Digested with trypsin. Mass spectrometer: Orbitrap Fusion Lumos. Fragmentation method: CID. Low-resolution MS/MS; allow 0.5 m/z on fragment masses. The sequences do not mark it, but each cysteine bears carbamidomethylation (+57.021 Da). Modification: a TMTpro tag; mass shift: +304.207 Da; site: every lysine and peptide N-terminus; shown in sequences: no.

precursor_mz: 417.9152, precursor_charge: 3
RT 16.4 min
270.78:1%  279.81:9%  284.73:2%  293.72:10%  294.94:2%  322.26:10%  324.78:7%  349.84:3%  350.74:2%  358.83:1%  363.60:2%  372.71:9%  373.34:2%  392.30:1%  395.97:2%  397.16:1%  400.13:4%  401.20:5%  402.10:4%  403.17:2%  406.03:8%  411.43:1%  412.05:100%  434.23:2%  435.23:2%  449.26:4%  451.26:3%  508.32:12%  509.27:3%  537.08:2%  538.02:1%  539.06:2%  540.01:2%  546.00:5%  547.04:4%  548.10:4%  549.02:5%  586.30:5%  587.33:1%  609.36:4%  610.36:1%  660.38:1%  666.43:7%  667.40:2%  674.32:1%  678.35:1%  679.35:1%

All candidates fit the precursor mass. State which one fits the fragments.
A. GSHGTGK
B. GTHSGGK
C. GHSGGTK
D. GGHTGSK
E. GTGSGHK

A

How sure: 95%
Fragment matches: 293.72 = b3 2+, 322.26 = b4 2+, 372.71 = b5 2+, 401.20 = b6 2+, 412.05 = p-H2O 3+, 434.23 = y1-NH3, 449.26 = b2, 451.26 = y1, 508.32 = y2, 509.27 = y2 isotope, 586.30 = b3, 587.33 = b3 isotope, 609.36 = y3, 610.36 = y3 isotope, 666.43 = y4, 667.40 = y4 isotope